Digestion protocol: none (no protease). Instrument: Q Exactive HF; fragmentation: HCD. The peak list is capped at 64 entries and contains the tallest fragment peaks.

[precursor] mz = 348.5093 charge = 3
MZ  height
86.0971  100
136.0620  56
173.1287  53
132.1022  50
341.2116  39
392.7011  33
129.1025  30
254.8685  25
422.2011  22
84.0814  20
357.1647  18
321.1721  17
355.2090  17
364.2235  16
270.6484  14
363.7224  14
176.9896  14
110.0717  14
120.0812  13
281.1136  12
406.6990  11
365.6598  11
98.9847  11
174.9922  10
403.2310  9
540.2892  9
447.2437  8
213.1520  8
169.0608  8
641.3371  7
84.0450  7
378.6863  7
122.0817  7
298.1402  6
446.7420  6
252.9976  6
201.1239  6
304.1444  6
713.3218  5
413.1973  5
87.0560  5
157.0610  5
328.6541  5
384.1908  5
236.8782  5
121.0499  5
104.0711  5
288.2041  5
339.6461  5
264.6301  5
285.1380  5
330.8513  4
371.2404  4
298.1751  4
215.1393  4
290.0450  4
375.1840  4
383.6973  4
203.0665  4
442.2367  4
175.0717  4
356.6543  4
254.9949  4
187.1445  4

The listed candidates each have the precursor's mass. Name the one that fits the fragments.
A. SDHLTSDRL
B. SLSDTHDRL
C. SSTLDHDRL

B; SLSDTHDRL. The counts of b and y ions that match are 4 for A, 10 for B and 6 for C.

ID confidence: confident, 99%
Fragment ions: 132.1022 y1 +L, 288.2041 y2 +R, 403.2310 y3 +D, 540.2892 y4 +H, 270.6484 y4^2, 641.3371 y5 +T, 321.1721 y5^2, 378.6863 y6^2 +D, 422.2011 y7^2 +S, 201.1239 b2 +SL, 413.1973 y7-H2O^2, 173.1287 a2, 86.0971 immonium L/I, 110.0717 immonium H